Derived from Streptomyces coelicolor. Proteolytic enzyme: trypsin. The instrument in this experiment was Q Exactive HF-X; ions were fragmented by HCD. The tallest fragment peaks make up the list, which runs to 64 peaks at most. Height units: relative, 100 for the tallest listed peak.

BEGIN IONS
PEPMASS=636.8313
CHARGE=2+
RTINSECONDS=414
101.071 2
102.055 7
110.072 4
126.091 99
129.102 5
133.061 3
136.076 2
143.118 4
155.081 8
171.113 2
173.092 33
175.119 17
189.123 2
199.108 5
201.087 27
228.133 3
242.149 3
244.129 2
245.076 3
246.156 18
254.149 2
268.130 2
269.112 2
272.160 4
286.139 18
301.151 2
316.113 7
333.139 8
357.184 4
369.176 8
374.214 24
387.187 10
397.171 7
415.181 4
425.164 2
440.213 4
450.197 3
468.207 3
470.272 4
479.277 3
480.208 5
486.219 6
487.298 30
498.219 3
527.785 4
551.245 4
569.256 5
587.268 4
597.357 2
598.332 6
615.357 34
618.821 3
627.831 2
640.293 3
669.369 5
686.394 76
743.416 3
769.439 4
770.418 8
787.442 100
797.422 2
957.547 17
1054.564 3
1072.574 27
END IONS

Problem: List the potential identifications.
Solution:
  AEDK[Acetyl]TAQLQAR - 99%

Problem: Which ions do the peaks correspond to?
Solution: 175.119: y1; 246.156: y2; 374.214: y3; 487.298: y4; 615.357: y5; 686.394: y6; 787.442: y7; 957.547: y8; 479.277: y8^2; 1072.574: y9; 201.087: b2; 316.113: b3; 486.219: b4; 587.268: b5; 357.184: y3-NH3; 470.272: y4-NH3; 598.332: y5-NH3; 669.369: y6-NH3; 770.418: y7-NH3; 1054.564: y9-H2O; 527.785: y9-H2O^2; 468.207: b4-H2O; 569.256: b5-H2O; 640.293: b6-H2O; 173.092: a2; 627.831: parent-H2O^2; 242.149: int. QL; 245.076: int. ED; 254.149: int. K[Acetyl]T-H2O; 272.160: int. K[Acetyl]T; 286.139: int. DK[Acetyl]; 301.151: int. TAQ; 369.176: int. DK[Acetyl]T-H2O; 387.187: int. DK[Acetyl]T; 397.171: int. EDK[Acetyl]-H2O; 415.181: int. EDK[Acetyl]; 101.071: Imm-Q; 102.055: Imm-E; 126.091: Imm-K(ac)-NH3; 143.118: Imm-K(ac)

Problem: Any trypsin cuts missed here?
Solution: Count: 0.

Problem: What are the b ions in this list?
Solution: b2, b3, b4 and b5.

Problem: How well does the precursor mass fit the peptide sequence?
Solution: The mass error is +0.8 ppm, as the calculated m/z is 636.8308.

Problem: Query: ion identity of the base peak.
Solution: The peak at m/z 787.442 is assigned to y7, which represents the last 7 residues (TAQLQAR), charge 1+.